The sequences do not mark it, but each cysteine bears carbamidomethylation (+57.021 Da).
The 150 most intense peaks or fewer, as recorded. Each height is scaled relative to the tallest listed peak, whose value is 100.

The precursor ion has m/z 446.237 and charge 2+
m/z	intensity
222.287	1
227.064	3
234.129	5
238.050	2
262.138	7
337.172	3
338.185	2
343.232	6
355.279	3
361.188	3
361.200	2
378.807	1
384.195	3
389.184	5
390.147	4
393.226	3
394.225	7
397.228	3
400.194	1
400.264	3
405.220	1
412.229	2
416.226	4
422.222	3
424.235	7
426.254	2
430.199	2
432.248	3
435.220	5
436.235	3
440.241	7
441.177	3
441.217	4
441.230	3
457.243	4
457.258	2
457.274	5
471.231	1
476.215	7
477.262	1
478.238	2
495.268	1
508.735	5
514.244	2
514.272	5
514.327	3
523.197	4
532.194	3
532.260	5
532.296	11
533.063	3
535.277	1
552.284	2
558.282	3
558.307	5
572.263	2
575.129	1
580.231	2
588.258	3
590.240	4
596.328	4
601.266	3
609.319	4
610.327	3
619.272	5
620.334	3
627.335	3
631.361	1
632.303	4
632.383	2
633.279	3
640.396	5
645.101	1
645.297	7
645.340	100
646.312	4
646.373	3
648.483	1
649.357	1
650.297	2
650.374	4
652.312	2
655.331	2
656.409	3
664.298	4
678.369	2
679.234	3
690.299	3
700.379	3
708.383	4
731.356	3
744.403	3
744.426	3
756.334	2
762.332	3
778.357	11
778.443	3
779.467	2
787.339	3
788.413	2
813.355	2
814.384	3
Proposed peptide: FVSTPNAR (prob. 95%)
Modifications: none
Intensity explained: 30%
Bonds covered: 5 of 7
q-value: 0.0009
Precursor neutral mass: 890.459 Da
Matched peaks: 435.220 is b4+, 457.258 is y4+, 514.272 is b5-H2O+, 558.307 is y5+, 627.335 is y6-H2O+, 645.340 is y6+, 646.312 is b6+, 744.403 is y7+

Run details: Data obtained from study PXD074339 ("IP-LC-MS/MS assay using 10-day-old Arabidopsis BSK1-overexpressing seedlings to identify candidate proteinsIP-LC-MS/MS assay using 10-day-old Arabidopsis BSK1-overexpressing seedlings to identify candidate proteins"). The sample is from Arabidopsis thaliana. Sample conditions: material: seedlings; time: 10 days; extract: anti-GFP immunoprecipitation. Digest: trypsin. Instrument used: timsTOF Pro. Fragmentation used: CID.